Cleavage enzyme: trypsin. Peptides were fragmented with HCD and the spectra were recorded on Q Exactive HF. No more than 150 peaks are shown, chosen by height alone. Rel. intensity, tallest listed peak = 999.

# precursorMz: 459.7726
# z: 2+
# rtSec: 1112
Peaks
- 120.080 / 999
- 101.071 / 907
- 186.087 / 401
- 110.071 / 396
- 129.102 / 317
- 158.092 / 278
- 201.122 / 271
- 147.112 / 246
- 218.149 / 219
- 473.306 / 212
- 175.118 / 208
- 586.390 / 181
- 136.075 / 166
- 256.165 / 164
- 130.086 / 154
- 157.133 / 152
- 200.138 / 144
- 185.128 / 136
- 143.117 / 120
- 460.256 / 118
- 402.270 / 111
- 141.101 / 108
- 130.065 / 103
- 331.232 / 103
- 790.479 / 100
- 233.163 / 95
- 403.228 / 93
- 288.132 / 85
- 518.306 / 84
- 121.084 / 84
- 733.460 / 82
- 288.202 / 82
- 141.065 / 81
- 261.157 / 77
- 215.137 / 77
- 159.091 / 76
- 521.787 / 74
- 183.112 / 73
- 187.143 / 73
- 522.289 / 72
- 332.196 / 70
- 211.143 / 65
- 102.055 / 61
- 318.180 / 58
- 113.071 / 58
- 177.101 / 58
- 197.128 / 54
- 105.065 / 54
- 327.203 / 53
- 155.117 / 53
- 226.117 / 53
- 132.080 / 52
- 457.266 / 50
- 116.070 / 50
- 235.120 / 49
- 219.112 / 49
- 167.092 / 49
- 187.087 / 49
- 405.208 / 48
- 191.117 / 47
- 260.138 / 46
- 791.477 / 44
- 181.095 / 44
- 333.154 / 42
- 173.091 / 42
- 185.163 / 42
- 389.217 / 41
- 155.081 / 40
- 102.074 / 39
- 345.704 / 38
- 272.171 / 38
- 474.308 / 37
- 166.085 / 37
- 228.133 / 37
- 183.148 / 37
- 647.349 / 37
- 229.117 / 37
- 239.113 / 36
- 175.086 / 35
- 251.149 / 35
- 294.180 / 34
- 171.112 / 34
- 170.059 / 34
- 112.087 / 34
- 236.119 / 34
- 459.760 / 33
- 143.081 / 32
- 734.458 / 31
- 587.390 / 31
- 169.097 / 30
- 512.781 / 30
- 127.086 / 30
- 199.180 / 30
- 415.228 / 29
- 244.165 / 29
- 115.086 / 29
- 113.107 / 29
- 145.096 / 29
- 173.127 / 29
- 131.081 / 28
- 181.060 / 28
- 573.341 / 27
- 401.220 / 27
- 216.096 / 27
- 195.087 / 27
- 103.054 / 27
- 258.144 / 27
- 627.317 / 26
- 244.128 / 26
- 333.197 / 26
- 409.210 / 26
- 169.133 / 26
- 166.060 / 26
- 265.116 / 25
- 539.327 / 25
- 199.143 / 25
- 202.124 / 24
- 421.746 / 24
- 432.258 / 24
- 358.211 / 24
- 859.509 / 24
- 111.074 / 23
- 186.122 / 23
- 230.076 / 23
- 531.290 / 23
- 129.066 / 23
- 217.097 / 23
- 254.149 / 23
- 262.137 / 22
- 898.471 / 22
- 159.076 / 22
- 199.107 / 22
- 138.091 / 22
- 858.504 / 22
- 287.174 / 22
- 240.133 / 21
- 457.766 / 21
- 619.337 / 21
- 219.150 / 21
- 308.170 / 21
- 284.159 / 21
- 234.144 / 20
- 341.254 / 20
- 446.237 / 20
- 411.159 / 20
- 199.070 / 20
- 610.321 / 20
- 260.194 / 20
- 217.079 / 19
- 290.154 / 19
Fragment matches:
101.071: a1
102.074: a1 iso1
115.086: int. AA-CO
120.080: immonium F
121.084: immonium F iso1
129.066: b1
129.102: y1-H2O
130.086: y1-NH3
143.081: int. AA
147.112: y1
157.133: int. LA-CO
158.092: a2
185.128: int. LA
186.087: b2
200.138: y2-H2O
201.122: y2-NH3
202.124: y2-NH3 iso1
218.149: y2
219.150: y2 iso1
233.163: int. FL-CO
256.165: int. LAA
261.157: int. FL
318.180: int. GFL
327.203: int. AAIA
331.232: y3
332.196: int. FLA
333.154: b3
333.197: int. FLA iso1
389.217: int. GFLA
402.270: y4
446.237: b4
473.306: y5
474.308: y5 iso1
586.390: y6
587.390: y6 iso1
733.460: y7
734.458: y7 iso1
790.479: y8
791.477: y8 iso1
First choice: (cam)-AGFLAAIAK (probable)
Mods: carbamidomethylation on the N-terminus
Calculated monoisotopic mass: 917.5335 Da
Mass error: -3.1 ppm
Bond coverage: 8 of 8
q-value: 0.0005
Measured neutral mass: 917.531 Da